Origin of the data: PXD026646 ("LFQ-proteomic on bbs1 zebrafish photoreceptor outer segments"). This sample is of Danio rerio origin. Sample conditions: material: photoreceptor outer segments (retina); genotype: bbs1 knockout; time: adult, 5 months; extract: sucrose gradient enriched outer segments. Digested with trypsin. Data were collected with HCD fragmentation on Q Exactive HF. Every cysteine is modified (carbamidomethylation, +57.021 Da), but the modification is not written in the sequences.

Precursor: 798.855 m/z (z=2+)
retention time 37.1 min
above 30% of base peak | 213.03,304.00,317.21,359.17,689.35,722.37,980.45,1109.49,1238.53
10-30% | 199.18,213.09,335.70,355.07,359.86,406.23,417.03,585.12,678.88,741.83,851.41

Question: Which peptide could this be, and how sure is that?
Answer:
- NPFEEEEGASTTASK (99%)

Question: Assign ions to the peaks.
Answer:
1109.49: y11
1238.53: y12
722.37: y8
980.45: y10
359.17: b3
741.83: y14(2+)
851.41: y9
406.23: y4

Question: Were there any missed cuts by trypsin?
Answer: None present.